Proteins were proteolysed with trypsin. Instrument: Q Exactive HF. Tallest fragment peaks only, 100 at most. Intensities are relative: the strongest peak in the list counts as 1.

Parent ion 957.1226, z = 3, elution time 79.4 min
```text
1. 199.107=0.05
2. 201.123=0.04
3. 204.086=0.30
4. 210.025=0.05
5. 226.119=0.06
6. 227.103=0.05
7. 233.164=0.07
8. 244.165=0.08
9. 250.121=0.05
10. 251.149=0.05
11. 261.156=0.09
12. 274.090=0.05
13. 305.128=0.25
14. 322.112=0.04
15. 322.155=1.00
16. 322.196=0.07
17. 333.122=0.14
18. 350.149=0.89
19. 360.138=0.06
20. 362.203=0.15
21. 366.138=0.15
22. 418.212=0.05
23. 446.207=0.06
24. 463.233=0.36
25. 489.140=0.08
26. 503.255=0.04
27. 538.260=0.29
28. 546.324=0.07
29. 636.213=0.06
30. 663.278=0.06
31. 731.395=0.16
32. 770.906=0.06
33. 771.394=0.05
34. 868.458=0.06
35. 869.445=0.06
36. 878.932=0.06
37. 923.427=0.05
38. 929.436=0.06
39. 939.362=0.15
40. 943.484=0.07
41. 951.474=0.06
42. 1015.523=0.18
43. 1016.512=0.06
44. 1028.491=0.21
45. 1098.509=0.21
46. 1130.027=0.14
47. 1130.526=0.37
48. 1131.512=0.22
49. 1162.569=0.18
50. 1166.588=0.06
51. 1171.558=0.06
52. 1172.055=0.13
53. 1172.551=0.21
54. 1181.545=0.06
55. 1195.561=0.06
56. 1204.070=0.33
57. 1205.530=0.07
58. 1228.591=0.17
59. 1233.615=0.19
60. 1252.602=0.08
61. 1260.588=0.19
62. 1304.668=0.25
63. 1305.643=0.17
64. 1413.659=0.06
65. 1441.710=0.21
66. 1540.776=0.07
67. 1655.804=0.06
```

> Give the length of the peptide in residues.
A total of 25 residues.

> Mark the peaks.
mz,ion
261.16,y2
322.16,a2
350.15,b2
362.20,y3
463.23,b3
546.32,y5
731.40,y7
770.91,y14 2+
868.46,y8
869.45,y16-NH3 2+
1015.52,y9
1028.49,y19 2+
1130.53,y21 2+
1172.06,y22-CH4SO 2+
1172.55,y22-CH4SO 2+ 13C
1195.56,y22-NH3 2+
1204.07,y22 2+
1228.59,y23-CH4SO 2+
1233.62,y11
1260.59,y23 2+
1304.67,y12
1441.71,y13
1540.78,y14
1655.80,y15

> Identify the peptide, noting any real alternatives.
WYLFGM(+15.99)GN(+0.98)EVDVHAAFFHGQALTNK (90%)

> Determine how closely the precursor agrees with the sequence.
Calculated m/z 957.1183 implies an error of +4.5 ppm.